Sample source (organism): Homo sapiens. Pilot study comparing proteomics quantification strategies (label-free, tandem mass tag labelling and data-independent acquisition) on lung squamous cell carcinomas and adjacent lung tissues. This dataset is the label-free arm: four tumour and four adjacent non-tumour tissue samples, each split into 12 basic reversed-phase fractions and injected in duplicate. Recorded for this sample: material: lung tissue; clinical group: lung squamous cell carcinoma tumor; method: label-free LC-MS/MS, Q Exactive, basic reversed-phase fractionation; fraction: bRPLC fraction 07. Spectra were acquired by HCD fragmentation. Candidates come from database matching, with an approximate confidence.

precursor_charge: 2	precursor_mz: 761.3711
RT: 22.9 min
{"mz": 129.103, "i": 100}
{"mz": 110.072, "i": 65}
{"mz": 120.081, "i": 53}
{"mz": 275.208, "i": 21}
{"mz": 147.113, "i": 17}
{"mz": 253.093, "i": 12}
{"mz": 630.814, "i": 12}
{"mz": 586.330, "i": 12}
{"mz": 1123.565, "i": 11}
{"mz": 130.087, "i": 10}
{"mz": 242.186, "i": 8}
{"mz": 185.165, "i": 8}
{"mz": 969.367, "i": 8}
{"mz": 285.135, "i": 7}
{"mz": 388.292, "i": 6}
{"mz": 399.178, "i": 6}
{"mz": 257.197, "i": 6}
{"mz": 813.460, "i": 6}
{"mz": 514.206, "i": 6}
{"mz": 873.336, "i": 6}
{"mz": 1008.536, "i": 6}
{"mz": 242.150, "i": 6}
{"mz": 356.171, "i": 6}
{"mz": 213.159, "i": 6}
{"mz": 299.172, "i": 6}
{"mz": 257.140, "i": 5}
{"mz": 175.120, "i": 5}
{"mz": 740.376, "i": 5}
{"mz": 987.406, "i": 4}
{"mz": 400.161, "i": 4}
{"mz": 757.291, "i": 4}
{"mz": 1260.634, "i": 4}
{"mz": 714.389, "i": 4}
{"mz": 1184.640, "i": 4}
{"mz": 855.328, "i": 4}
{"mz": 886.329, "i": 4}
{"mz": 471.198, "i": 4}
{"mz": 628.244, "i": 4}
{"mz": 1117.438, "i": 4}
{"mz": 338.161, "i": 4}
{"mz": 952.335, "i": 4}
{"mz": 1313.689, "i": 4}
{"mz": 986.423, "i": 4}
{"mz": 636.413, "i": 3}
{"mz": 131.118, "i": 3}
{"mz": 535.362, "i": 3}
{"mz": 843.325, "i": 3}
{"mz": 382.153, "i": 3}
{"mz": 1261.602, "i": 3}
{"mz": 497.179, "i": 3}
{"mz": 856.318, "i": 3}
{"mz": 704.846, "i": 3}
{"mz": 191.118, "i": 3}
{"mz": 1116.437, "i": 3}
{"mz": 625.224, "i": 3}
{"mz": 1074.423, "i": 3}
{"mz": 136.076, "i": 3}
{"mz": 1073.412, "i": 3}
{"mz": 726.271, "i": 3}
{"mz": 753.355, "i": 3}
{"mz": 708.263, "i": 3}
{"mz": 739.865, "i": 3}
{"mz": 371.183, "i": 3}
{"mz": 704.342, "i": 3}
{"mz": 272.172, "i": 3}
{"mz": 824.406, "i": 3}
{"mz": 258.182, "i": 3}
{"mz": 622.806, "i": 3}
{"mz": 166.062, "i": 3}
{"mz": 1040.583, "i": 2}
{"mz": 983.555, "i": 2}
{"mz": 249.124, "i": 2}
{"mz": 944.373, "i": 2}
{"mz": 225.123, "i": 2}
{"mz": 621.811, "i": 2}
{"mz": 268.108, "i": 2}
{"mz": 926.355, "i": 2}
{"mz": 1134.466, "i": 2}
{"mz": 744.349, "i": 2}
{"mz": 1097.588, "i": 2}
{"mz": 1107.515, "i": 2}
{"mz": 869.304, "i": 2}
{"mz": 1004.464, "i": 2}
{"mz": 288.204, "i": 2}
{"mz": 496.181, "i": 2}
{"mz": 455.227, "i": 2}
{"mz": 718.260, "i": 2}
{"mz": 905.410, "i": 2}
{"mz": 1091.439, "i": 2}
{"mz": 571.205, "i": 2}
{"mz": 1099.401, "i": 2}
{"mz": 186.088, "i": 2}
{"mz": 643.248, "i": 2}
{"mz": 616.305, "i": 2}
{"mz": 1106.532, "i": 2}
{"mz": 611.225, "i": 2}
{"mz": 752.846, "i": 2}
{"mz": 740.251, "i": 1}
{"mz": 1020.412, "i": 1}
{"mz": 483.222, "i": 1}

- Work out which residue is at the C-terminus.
  The residue is lysine (K).

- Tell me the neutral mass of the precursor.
  In daltons, 1520.728, from (m/z − 1.00728) × 2.

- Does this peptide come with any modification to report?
  Yes. To be listed: carbamylation on the N-terminus.

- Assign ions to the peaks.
  147.113 is y1 +K; 275.208 is y2 +K; 388.292 is y3 +L; 535.362 is y4 +F; 636.413 is y5 +T; 1008.536 is y8 +NEE; 1123.565 is y9 +D; 1260.634 is y10 +H; 630.814 is y10^2+; 704.342 is y11^2+ +F; 399.178 is b3 +(+43.01)-AFH; 514.206 is b4 +D; 628.244 is b5 +N; 757.291 is b6 +E; 886.329 is b7 +E; 129.103 is y1-18; 130.087 is y1-17; 257.197 is y2-18; 258.182 is y2-17; 1106.532 is y9-17; 621.811 is y10-18^2+; 611.225 is b5-17; 869.304 is b7-17; 969.367 is b8-18; 1116.437 is b9-18; 371.183 is a3; 242.186 is int(LK); 249.124 is int(TF); 253.093 is int(HD); 257.140 is int(FH-28); 285.135 is int(FH); 400.161 is int(FHD); 496.181 is int(HDNE); 110.072 is imm H; 120.081 is imm F; 704.846 is y11^2+ isotope; 1117.438 is b9-18 isotope

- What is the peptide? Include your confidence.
  (+43.01)-AFHDNEETFLKK [0.99]